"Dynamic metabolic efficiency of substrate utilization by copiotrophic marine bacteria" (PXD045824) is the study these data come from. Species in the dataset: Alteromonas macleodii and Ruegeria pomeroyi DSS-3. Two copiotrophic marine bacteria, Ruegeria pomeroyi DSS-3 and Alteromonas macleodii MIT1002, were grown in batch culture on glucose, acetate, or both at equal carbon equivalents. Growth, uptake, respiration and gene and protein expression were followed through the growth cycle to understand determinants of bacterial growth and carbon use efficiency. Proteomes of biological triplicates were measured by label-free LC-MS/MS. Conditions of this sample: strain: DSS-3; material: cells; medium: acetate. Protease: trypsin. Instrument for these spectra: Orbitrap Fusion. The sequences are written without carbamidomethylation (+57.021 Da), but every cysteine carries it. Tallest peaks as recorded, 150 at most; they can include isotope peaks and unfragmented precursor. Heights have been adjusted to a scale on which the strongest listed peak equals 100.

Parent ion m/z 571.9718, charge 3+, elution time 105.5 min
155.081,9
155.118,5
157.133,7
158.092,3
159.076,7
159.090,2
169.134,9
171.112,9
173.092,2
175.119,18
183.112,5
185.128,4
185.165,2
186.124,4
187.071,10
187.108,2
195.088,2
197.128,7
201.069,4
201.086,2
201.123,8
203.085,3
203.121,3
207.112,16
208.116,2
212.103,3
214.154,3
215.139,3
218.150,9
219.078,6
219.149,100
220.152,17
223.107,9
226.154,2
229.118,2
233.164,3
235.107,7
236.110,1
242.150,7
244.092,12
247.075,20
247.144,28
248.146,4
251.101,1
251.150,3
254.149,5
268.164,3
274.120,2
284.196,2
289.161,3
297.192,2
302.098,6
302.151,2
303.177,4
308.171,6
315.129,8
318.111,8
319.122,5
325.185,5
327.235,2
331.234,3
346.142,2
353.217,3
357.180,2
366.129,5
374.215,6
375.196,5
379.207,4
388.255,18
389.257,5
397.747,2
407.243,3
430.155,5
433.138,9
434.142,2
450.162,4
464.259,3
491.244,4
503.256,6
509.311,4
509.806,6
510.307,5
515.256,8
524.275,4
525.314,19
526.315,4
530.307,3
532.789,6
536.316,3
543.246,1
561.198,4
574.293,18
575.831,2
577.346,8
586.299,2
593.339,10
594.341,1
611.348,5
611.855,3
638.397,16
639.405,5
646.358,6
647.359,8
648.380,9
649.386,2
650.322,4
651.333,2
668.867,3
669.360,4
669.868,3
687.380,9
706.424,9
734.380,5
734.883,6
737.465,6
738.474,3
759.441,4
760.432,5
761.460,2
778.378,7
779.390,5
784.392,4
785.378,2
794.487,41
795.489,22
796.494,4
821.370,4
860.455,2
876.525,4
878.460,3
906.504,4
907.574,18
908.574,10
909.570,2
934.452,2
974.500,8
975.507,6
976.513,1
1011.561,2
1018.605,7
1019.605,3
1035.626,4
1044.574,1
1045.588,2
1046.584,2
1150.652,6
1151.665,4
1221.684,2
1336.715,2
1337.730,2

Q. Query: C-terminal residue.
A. K (lysine).

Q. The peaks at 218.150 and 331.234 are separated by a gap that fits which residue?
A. Gap of 113.084 observed, consistent with residue mass 113.084 for leucine or isoleucine (L/I).

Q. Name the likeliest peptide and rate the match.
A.
1. FVMDADQLGVLHGLAK (0.99)

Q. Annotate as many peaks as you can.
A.
  201.123 y2-NH3
  218.150 y2
  219.149 a2
  220.152 a2 iso1
  242.150 GLA internal
  247.144 b2
  248.146 b2 iso1
  302.098 DAD internal
  308.171 LHG internal
  315.129 ADQ internal
  318.111 MDA internal
  331.234 y3
  346.142 VMD internal
  379.207 HGLA internal
  388.255 y4
  389.257 y4 iso1
  397.747 y8^2
  430.155 DADQ internal
  433.138 MDAD internal
  434.142 MDAD internal iso1
  509.806 y10-NH3^2
  510.307 y10-NH3^2 iso1
  525.314 y5
  526.315 y5 iso1
  575.831 y11^2
  611.348 y12^2
  611.855 y12^2 iso1
  638.397 y6
  639.405 y6 iso1
  668.867 y13^2
  734.380 y14^2
  734.883 y14^2 iso1
  737.465 y7
  738.474 y7 iso1
  784.392 b15^2
  794.487 y8
  795.489 y8 iso1
  796.494 y8 iso2
  907.574 y9
  908.574 y9 iso1
  909.570 y9 iso2
  1018.605 y10-NH3
  1019.605 y10-NH3 iso1
  1035.626 y10
  1150.652 y11
  1151.665 y11 iso1
  1221.684 y12
  1336.715 y13
  1337.730 y13 iso1

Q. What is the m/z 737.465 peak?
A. m/z 737.465 is due to y7, that is, the last 7 residues (VLHGLAK), charge 1+.